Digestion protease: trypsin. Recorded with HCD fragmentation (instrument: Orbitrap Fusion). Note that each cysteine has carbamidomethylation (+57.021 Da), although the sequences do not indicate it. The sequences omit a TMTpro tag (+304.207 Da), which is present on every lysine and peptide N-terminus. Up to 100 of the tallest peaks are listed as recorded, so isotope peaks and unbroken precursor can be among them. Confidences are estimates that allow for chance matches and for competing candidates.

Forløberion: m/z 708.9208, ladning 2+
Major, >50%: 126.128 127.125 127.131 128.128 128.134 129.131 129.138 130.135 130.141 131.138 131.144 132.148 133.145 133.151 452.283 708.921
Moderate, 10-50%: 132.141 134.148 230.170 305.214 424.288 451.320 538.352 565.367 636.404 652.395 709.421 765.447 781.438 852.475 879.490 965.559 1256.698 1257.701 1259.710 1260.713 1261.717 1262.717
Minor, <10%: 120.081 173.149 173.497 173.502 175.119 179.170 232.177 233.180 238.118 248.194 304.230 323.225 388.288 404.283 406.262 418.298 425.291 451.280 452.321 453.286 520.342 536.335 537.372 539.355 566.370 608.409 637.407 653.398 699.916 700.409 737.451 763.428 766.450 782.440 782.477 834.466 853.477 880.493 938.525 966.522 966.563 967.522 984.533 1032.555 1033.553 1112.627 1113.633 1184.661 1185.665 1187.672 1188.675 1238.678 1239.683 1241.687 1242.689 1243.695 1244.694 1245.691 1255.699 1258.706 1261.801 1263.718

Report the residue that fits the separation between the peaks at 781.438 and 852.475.
The step is 71.037; alanine (A) has residue mass 71.037 and matches it.

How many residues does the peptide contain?
A total of 7 residues.

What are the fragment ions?
451.32 (y1 +K), 538.35 (y2 +S), 652.40 (y3 +N), 781.44 (y4 +E), 852.48 (y5 +A), 965.56 (y6 +L), 452.28 (b1 +F), 565.37 (b2 +L), 636.40 (b3 +A), 765.45 (b4 +E), 879.49 (b5 +N), 966.52 (b6 +S), 520.34 (y2-H2O), 763.43 (y4-H2O), 834.47 (y5-H2O), 424.29 (a1), 537.37 (a2), 608.41 (a3), 737.45 (a4), 938.53 (a6), 699.92 (precursor-H2O^2), 700.41 (precursor-NH3^2), 708.92 (precursor^2), 120.08 (imm. F), 305.21 (tag ion), 126.13 (tag reporter), 127.13 (tag reporter), 127.13 (tag reporter), 128.13 (tag reporter), 128.13 (tag reporter), 129.13 (tag reporter), 129.14 (tag reporter), 130.14 (tag reporter), 130.14 (tag reporter), 131.14 (tag reporter), 131.14 (tag reporter), 132.14 (tag reporter), 132.15 (tag reporter), 133.15 (tag reporter), 133.15 (tag reporter), 134.15 (tag reporter), 425.29 (a1 iso1), 452.32 (y1 iso1), 453.29 (b1 iso1), 539.36 (y2 iso1), 566.37 (b2 iso1), 637.41 (b3 iso1), 653.40 (y3 iso1), 709.42 (precursor^2 iso1), 766.45 (b4 iso1), 782.44 (y4 iso1), 853.48 (y5 iso1), 880.49 (b5 iso1), 966.56 (y6 iso1), 967.52 (b6 iso1)

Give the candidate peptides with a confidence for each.
FLAENSK [99%]

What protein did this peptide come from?
VPS35 endosomal protein-sorting factor-like (Vps35l, Q5XI83), residues 829 to 835 (not unique: other genes encoding it, 1).